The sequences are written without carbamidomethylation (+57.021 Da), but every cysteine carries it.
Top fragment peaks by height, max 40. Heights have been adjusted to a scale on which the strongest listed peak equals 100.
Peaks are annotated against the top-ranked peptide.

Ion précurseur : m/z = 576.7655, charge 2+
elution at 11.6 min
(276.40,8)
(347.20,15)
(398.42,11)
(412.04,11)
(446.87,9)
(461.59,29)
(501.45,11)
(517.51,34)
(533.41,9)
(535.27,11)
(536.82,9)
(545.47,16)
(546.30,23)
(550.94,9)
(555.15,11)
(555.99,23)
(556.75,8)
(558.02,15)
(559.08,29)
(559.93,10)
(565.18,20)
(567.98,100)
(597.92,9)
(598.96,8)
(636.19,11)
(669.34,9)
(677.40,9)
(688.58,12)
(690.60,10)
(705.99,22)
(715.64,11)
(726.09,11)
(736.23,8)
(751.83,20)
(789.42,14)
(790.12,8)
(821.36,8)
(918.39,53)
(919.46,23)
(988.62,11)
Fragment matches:
533.41  y_9++
567.98  prec-H2O++
688.58  y_6
789.42  y_7
821.36  b_7
918.39  y_8
919.46  y_8 M+1
988.62  b_9-H2O
Sequences that fit:
1. SM(ox)ETLNENAK (confident, 99%)
Precursor mass error: +3.1 ppm; Intensity explained: 34%; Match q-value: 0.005

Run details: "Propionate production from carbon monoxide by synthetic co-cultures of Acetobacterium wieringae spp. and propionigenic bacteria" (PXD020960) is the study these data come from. Organisms in this study: Acetobacterium wieringae and Anaerotignum neopropionicum DSM 3847. Proteins were digested with trypsin. The fragmentation method was CID, and the measurements were made on LTQ Orbitrap. Low-resolution MS/MS; allow 0.5 m/z on fragment masses.